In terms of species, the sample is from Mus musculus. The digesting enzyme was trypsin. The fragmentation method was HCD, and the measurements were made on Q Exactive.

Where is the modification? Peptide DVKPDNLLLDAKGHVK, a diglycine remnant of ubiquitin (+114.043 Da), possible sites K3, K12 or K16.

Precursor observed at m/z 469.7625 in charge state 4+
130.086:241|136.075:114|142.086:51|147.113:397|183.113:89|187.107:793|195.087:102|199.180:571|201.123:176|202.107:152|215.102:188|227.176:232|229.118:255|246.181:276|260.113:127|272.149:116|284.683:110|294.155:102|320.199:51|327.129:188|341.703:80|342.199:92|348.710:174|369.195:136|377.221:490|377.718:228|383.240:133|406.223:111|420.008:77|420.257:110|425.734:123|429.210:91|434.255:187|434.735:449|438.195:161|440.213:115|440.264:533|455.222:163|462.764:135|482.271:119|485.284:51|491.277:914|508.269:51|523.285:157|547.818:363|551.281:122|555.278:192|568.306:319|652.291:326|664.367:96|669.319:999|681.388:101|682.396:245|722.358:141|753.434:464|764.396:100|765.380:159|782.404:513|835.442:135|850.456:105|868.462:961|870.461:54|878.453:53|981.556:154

Site = K12; peptide = DVKPDNLLLDAK[GG]GHVK. Compatible with y1 at 147.113, y2 at 246.181 and y4 at 440.264: K12. Not compatible: K16. The fragment evidence, y8²⁺ at 491.277, b7 at 782.404 and y7 at 868.462, agrees with K12 but not with K3.

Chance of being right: 99%
Fragment annotation:
130.09 y1-NH3
147.11 y1
187.11 a2
195.09 internal-GH
199.18 internal-LL-CO
201.12 internal-LD-CO
215.10 b2
227.18 internal-LL
229.12 internal-LD
246.18 y2
294.16 internal-GHV
327.13 internal-PDN
341.70 y5²⁺
342.20 internal-LLD
377.22 y6²⁺
383.24 y3
425.73 y7-H2O²⁺
429.21 internal-DAK[GG]
434.74 y7²⁺
440.21 internal-PDNL
440.26 y4
455.22 internal-KPDN
482.27 y8-H2O²⁺
491.28 y8²⁺
547.82 y9²⁺
555.28 b5
652.29 b6-NH3
669.32 b6
682.40 y5
753.43 y6
764.40 b7-H2O
765.38 b7-NH3
782.40 b7
850.46 y7-H2O
868.46 y7
878.45 b8-NH3